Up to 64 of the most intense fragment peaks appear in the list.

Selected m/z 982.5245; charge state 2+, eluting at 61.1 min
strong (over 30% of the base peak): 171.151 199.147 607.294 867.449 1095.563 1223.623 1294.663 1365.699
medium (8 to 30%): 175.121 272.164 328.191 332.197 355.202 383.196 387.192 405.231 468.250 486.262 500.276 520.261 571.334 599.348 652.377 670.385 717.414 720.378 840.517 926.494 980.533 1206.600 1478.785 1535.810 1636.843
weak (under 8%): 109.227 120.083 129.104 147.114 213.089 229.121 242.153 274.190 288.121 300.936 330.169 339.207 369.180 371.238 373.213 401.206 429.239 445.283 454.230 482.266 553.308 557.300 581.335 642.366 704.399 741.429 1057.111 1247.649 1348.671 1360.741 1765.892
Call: VVETGIAAQDLFLSDMVR, 0.99
Modified residues: none; Elemental formula: C86H142N22O28S; Theoretical neutral mass: 1963.0085 Da; Error: +13.2 ppm; Share of listed intensity explained: 78%; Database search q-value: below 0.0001
Assigned peaks:
1365.699 y12
1294.663 y11
1223.623 y10
1095.563 y9
171.151 a2
199.147 b2
867.449 y7
607.294 y5
720.378 y6
980.533 y8
486.262 b5
1535.810 y14
175.121 y1
405.231 y3
468.250 b5-H2O
1478.785 y13
328.191 b3
599.348 b6
520.261 y4
1636.843 y15
1206.600 y10-NH3
670.385 b7
652.377 b7-H2O
387.192 int VETG
272.164 int TGI
229.121 int VE
581.335 b6-H2O
401.206 int ETGI
288.121 int ETG
120.083 imm(F)
429.239 b4
242.153 int GIA
741.429 b8
330.169 int VET
1348.671 y12-NH3
1765.892 y16
274.190 y2

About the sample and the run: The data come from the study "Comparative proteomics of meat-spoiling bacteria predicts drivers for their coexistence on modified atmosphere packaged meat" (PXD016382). The sample: material: bacterial cells; medium: meat simulation medium; time: exponential growth phase. The digesting enzyme was trypsin. Fragmentation: HCD; instrument: Q Exactive HF-X.